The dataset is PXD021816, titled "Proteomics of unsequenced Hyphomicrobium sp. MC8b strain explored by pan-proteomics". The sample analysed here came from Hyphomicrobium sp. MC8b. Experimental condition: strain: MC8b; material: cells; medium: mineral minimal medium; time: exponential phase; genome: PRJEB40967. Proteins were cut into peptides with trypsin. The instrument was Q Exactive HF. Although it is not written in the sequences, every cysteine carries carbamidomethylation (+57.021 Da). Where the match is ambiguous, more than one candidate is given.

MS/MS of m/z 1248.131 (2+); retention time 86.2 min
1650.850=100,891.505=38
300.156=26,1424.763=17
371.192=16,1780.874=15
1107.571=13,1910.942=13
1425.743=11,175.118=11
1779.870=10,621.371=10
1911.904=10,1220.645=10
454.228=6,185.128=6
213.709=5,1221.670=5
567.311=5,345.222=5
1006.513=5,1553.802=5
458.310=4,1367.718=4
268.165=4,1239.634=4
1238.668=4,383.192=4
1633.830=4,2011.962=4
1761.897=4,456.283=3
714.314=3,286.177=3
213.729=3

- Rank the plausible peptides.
  ALDALTMEPQGFITDDGVYLGLR
ID confidence: 99%

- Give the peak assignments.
  y1 = 175.118 | b2 = 185.128 | ALT-H2O internal = 268.165 | ALT internal = 286.177 | b3 = 300.156 | y3 = 345.222 | b4 = 371.192 | y4 = 458.310 | b6-H2O = 567.311 | y5 = 621.371 | y18 2+ = 1006.513 | y11 = 1221.670 | parent-NH3 2+ = 1239.634 | y13 = 1425.743 | y14 = 1553.802 | y15-NH3 = 1633.830 | y15 = 1650.850 | y16-H2O = 1761.897 | y16 = 1779.870 | y16 M+1 = 1780.874 | y17 = 1910.942 | y18 = 2011.962

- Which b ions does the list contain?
  b2, b3 and b4.

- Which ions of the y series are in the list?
  y1, y3, y4, y5, y11, y13, y14, y15, y16, y17 and y18.